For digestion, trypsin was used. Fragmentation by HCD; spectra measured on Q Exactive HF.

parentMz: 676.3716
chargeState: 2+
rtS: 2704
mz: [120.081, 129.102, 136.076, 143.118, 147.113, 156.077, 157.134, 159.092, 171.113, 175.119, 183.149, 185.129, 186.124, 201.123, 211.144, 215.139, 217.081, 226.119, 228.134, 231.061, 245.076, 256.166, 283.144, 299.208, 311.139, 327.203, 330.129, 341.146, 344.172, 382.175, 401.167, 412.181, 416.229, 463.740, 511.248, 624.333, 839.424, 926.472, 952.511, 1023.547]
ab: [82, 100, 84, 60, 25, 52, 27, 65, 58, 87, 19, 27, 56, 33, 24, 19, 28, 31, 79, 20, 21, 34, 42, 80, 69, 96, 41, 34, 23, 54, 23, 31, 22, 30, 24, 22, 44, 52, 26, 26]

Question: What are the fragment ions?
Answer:
m/z 156.077: y1 +H
m/z 416.229: y3 +LF
m/z 926.472: y8
m/z 463.740: y8²⁺
m/z 171.113: b2 +AV
m/z 228.134: b3 +G
m/z 327.203: b4 +V
m/z 143.118: a2
m/z 299.208: a4
m/z 256.166: internal-VGV
m/z 341.146: internal-PQD
m/z 412.181: internal-PQDA
m/z 511.248: internal-PQDAV
m/z 624.333: internal-PQDAVL
m/z 120.081: imm. F

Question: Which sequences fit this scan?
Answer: AVGVVPQDAVLFH
Confidence: 0.99

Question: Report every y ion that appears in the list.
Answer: y1, y3 and y8.